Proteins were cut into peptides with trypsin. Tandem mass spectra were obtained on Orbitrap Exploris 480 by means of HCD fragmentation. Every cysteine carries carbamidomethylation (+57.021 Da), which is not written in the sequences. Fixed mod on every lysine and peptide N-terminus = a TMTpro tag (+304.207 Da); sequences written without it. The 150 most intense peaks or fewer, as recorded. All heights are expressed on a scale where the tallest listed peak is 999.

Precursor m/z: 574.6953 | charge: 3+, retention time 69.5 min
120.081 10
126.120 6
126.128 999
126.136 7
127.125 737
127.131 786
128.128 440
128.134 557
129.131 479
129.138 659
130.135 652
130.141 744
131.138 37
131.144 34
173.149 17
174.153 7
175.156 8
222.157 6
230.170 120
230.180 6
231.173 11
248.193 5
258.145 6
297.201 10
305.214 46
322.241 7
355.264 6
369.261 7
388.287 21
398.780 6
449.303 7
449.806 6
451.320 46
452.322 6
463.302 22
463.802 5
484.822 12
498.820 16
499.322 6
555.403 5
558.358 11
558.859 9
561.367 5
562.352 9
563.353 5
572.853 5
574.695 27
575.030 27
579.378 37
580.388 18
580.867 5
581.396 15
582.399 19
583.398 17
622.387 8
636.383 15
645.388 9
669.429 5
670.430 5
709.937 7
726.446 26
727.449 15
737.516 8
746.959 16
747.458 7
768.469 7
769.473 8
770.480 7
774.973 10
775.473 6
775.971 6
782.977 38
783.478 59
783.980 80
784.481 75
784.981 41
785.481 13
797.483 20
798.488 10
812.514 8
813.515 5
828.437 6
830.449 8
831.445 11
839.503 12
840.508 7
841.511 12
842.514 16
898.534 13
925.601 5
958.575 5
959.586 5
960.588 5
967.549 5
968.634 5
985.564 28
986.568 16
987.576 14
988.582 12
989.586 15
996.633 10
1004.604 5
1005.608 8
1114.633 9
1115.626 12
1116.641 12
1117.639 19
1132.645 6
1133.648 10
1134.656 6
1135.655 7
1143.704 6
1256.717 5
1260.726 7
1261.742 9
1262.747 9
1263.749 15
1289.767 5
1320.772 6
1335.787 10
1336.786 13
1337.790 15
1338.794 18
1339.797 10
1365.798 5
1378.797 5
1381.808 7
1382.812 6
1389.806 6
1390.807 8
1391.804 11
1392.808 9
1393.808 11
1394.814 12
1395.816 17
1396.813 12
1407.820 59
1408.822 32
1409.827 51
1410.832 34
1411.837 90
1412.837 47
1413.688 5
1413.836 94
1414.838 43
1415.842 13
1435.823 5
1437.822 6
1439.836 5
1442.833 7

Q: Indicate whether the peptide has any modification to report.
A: No, none to report.

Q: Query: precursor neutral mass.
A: 1721.064 Da, which is the difference m/z − 1.00728 multiplied by 3.

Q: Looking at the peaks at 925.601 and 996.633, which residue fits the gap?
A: Measured gap 71.032 versus residue mass 71.037: a match to alanine (A).

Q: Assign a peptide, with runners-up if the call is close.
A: KSTAFQK [99%]

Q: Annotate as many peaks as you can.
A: {"126.13": "tag reporter", "127.13": "tag reporter", "130.14": "tag reporter", "127.13": "tag reporter", "129.14": "tag reporter", "130.14": "tag reporter", "128.13": "tag reporter", "129.13": "tag reporter", "128.13": "tag reporter", "451.32": "y1", "305.21": "intact tag", "131.14": "tag reporter", "579.38": "y2", "131.14": "tag reporter", "985.56": "y6", "575.03": "precursor 3+ M+1", "574.70": "precursor 3+", "726.45": "y3", "463.30": "b3 2+", "797.48": "y4", "986.57": "y6 M+1", "498.82": "b4 2+", "636.38": "b6 2+", "727.45": "y3 M+1", "987.58": "y6 M+2", "898.53": "y5", "988.58": "y6 M+3", "798.49": "y4 M+1", "996.63": "b4", "120.08": "F immonium", "562.35": "y2-NH3", "737.52": "b1", "126.14": "tag reporter", "369.26": "b1 2+", "126.12": "tag reporter", "499.32": "b4 2+ M+1", "1143.70": "b5", "452.32": "y1 M+1", "463.80": "b3 2+ M+1", "967.55": "y6-H2O", "563.35": "y2-NH3 M+1", "968.63": "a4", "561.37": "y2-H2O", "925.60": "b3"}

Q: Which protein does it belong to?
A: Myosin-binding protein C, cardiac-type (MYBPC3, Q14896), residues 361 to 367.

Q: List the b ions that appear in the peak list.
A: b1, b3, b4, b5 and b6.

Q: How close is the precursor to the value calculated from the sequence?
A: From the calculated m/z, 574.6959, an error of -1.0 ppm follows.

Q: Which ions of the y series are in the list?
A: y1, y2, y3, y4, y5 and y6.